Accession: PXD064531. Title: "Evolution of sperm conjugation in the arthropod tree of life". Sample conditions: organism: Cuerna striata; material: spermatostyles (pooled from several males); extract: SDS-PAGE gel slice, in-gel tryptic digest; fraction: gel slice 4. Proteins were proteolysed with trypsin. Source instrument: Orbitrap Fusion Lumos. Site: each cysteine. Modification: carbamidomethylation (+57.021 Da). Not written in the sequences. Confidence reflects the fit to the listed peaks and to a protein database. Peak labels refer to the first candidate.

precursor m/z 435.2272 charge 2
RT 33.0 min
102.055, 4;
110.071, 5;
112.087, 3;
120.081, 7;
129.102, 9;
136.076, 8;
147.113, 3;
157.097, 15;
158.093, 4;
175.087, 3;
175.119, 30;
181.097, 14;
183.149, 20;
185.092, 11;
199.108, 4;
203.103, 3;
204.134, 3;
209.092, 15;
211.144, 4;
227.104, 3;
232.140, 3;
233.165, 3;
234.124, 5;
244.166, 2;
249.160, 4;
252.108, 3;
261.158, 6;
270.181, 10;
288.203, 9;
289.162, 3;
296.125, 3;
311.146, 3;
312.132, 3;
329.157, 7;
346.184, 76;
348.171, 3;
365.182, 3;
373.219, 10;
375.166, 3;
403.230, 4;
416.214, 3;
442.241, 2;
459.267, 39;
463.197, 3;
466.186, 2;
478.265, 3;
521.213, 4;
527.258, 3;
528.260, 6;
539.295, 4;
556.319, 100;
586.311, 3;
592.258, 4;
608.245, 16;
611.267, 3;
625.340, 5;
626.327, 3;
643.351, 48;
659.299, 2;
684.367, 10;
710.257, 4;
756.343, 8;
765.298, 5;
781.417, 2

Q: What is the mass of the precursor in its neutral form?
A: Neutral mass: 868.440 Da; formula: (m/z − 1.00728) × 2.

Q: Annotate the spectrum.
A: 102.055 = a1+, 112.087 = imm(R-NH3), 157.097 = int(PS-CO), 158.093 = y1-NH3+, 175.119 = y1+, 183.149 = int(PI-CO), 185.092 = int(PS), 199.108 = a2+, 209.092 = b2-H2O+, 211.144 = int(PI), 227.104 = b2+, 289.162 = y2+, 296.125 = b3-H2O+, 329.157 = y3-NH3+, 346.184 = y3+, 442.241 = y4-NH3+, 459.267 = y4+, 539.295 = y5-NH3+, 556.319 = y5+, 625.340 = y6-H2O+, 626.327 = y6-NH3+, 643.351 = y6+

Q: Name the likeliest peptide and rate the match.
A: EPSPIGNR
Posterior probability: 0.99
Other possibilities: none found